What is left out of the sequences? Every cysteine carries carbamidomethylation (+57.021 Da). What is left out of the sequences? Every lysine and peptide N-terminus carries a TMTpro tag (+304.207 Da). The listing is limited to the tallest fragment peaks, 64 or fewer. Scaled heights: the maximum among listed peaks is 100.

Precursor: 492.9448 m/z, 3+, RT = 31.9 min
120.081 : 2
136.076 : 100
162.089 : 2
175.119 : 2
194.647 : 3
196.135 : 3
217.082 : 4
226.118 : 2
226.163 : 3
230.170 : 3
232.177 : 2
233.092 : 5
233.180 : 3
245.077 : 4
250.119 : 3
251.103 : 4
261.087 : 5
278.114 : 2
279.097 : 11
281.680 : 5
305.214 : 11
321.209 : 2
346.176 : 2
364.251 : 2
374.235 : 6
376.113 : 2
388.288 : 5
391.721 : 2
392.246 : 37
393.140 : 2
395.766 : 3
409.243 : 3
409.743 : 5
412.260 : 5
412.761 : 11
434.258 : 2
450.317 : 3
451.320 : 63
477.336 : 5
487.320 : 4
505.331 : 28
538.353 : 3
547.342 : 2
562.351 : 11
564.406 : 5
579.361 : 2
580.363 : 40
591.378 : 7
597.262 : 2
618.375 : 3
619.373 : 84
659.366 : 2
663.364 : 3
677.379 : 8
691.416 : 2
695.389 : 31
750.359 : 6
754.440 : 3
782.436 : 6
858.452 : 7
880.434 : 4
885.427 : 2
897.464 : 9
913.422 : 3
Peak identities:
ion	m/z
y1 +K	451.320
y1^2+	226.163
y2 +E	580.363
y3 +D	695.389
y4 +Y	858.452
b1 +S	392.246
b2 +I	505.331
b3 +N	619.373
b4 +Y	782.436
b5 +D	897.464
y2-18	562.351
y2-18^2+	281.680
y3-18	677.379
b2-18	487.320
b5-17	880.434
a1	364.251
a2	477.336
a3	591.378
a4	754.440
DE-28 internal	217.082
DE internal	245.077
NY-28 internal	250.119
YD-28 internal	251.103
NY internal	278.114
YD internal	279.097
NYD internal	393.140
Imm-Y	136.076
intact tag	305.214
Best hit: SINYDEK
Confidence: high, 99%
PTMs: only the fixed ones; Elemental formula: C53[13C]14H107N11[15N]4O21; Theoretical neutral mass: 1475.8117 Da; Precursor mass error: +0.6 ppm; Share of listed intensity explained: 81%; Bonds covered: 6 of 6; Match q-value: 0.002; Source protein: E3 ubiquitin-protein ligase UBR4 (Ubr4, A2AN08); Location: 3686-3692; Measured neutral mass: 1475.813 Da; Stretches of unproven order: none

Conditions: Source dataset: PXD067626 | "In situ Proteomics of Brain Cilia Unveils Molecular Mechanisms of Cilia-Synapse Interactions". Source species: Mus musculus. Sample details: extract: streptavidin-enriched biotinylated proteins; fraction: fraction 4. Digestion enzyme: trypsin. Fragmentation type: HCD.